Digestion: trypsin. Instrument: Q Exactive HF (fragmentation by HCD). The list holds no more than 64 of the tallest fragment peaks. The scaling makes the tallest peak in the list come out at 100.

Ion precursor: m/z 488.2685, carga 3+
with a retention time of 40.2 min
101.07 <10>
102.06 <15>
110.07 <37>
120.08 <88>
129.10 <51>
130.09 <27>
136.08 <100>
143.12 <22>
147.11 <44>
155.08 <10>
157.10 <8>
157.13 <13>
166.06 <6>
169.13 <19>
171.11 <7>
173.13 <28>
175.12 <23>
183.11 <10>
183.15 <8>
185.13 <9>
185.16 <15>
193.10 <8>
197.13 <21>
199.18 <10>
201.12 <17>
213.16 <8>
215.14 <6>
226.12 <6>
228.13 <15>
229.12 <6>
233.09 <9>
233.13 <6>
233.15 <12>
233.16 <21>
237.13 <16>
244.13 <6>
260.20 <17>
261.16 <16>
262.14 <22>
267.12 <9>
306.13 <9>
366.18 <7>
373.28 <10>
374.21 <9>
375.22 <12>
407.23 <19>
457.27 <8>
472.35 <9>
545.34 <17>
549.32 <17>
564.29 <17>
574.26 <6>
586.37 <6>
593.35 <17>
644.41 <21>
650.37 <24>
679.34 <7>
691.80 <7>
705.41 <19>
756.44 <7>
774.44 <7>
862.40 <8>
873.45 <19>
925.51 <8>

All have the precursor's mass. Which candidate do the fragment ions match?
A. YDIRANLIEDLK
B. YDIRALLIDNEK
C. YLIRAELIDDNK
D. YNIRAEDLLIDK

Choice D (YNIRAEDLLIDK).

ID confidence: 0.99
Labelled peaks:
imm E 102.06
y1-H2O 129.10
y1-NH3 130.09
imm Y 136.08
y1 147.11
y2-H2O 244.13
y2 262.14
y3 375.22
y10²⁺ 593.35
y11²⁺ 650.37
b7 862.40